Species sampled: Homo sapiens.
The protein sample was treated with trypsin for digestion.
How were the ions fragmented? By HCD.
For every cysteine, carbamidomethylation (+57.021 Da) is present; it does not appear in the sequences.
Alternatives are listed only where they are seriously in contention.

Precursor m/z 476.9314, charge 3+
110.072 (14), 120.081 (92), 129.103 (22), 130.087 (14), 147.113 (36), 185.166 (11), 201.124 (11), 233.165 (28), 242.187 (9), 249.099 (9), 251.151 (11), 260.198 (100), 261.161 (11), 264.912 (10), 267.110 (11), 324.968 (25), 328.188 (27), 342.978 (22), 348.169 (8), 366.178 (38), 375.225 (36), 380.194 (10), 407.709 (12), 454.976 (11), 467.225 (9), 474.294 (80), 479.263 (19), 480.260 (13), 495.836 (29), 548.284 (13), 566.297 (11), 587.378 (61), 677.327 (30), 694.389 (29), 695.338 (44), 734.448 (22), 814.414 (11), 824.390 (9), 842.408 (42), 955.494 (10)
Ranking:
#1 VEHLSEFLVDIK	very high
Modified residues: none | Precursor error: +4.4 ppm | Share of listed intensity explained: 84% | Bond coverage: 9 of 11 | Species: Homo sapiens | Measured neutral mass: 1427.772 Da | Order taken from the database: V1-H3
Annotation: 260.198 is y2+ | 120.081 is Imm-F | 474.294 is y4+ | 587.378 is y5+ | 695.338 is b6+ | 842.408 is b7+ | 366.178 is b3+ | 147.113 is y1+ | 375.225 is y3+ | 677.327 is b6-H2O+ | 233.165 is int. FL-CO | 328.188 is int. LVD | 734.448 is y6+ | 129.103 is y1-H2O+ | 479.263 is b4+ | 110.072 is Imm-H | 130.087 is y1-NH3+ | 548.284 is b5-H2O+ | 201.124 is a2+ | 566.297 is b5+ | 261.161 is int. FL | 267.110 is int. EH | 251.151 is int. HL | 814.414 is a7+ | 955.494 is b8+ | 380.194 is int. EHL | 242.187 is y2-H2O+ | 249.099 is int. EH-H2O | 467.225 is int. EHLS | 824.390 is b7-H2O+ | 348.169 is b6++